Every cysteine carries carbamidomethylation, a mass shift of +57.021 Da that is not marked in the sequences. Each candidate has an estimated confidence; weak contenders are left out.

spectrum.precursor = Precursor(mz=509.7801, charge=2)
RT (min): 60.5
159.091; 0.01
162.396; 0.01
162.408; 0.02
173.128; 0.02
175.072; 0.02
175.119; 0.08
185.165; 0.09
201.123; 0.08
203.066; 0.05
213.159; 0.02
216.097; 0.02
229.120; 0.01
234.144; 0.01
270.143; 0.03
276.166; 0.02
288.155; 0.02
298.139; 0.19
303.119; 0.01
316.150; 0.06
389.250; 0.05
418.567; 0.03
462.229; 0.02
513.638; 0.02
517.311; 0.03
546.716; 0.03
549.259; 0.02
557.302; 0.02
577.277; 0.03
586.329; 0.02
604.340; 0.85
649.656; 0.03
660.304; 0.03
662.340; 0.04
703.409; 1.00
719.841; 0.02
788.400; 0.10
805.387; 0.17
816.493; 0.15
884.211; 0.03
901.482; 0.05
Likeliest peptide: DSLVSQLTR [0.50]; DSIVSQITR [0.50]
I/L variants: identical fragment masses.
Observed mass: 1017.546 Da
Identified fragments (top candidate):
mz,ion
703.409,y(6)
604.340,y(5)
298.139,b(3)-H2O
816.493,y(7)
185.165,internal-LV-CO
201.123,internal-SL
175.119,y(1)
316.150,b(3)
389.250,y(3)
203.066,b(2)
517.311,y(4)
586.329,y(5)-H2O
216.097,internal-SQ
276.166,y(2)
288.155,a(3)
175.072,a(2)
213.159,internal-LV
173.128,internal-SL-CO

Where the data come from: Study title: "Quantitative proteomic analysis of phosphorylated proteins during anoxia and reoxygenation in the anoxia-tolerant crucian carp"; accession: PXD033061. Sample: Carassius carassius. The sample: material: brain; extract: phosphopeptides (TiO2 enrichment). The sample was digested using trypsin. The peptides were measured on Q Exactive.